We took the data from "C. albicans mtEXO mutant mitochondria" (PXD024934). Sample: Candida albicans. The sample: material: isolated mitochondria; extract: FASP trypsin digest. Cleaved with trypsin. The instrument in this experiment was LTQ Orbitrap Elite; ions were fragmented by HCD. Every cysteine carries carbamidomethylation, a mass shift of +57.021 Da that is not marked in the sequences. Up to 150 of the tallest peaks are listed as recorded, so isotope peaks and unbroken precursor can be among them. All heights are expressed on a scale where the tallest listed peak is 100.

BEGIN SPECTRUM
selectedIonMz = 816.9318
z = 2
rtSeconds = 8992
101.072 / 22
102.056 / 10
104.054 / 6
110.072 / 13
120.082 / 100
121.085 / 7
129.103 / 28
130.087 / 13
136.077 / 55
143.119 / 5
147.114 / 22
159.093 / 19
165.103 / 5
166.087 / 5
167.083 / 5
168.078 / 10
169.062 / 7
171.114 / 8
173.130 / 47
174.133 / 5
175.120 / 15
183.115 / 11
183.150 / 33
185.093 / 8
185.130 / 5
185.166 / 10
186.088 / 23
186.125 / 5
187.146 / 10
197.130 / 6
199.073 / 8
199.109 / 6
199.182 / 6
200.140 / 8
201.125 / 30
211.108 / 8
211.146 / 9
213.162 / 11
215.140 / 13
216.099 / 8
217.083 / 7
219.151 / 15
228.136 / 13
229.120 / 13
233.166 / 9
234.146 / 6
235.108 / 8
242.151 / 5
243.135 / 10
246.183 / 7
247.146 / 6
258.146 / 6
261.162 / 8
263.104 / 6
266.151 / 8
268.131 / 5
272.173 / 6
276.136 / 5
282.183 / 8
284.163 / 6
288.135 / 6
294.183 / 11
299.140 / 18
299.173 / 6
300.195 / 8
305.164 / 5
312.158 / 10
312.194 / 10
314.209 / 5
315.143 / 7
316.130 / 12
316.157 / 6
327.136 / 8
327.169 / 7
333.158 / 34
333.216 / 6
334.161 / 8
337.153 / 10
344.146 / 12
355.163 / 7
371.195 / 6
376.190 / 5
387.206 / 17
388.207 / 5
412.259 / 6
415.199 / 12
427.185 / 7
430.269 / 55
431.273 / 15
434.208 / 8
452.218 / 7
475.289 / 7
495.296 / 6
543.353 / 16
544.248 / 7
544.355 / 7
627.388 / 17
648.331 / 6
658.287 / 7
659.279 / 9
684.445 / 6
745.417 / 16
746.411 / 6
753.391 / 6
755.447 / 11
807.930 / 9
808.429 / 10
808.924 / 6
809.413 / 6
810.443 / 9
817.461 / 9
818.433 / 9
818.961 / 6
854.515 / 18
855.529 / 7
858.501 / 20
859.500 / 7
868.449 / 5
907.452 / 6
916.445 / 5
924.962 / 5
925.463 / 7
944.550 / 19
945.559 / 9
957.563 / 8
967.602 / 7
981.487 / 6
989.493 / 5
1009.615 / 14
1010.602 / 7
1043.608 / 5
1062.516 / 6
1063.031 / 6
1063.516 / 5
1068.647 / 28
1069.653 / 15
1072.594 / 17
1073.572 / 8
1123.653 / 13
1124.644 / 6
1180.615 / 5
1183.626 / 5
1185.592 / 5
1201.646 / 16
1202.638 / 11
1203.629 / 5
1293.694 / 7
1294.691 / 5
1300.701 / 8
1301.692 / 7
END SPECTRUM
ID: QGFVEDVLSDLPSVK [99%]
PTMs: none
Calculated mass: 1631.8407 Da
Precursor mass error: +5.1 ppm
Bond coverage: 12 of 14
Species: Candida albicans
Neutral mass: 1631.849 Da
Ions assigned: 120.082 = imm F | 430.269 = y4 | 333.158 = b3 | 129.103 = y1-H2O | 186.088 = b2 | 101.072 = a1 | 147.114 = y1 | 858.501 = y8 | 1072.594 = y10 | 543.353 = y5 | 745.417 = y7 | 1201.646 = y11 | 431.273 = y4 iso1 | 130.087 = y1-NH3 | 316.130 = b3-NH3 | 344.146 = int. VED | 415.199 = b4-NH3 | 102.056 = imm E | 168.078 = b2-H2O | 808.429 = precursor-H2O^2 iso1 | 659.279 = b6-NH3 | 807.930 = precursor-H2O^2 | 957.563 = y9 | 1300.701 = y12 | 282.183 = int. VLS-H2O | 334.161 = b3 iso1 | 266.151 = int. PSV-H2O | 300.195 = int. VLS | 315.143 = b3-H2O | 121.085 = imm F iso1 | 544.355 = y5 iso1 | 658.287 = b6-H2O | 246.183 = y2 | 859.500 = y8 iso1 | 169.062 = b2-NH3 | 544.248 = b5-NH3 | 412.259 = y4-H2O | 284.163 = int. PSV | 333.216 = y3 | 808.924 = precursor-H2O^2 iso2 | 1183.626 = y11-H2O | 376.190 = int. FVE | 305.164 = a3 | 1185.592 = b11-H2O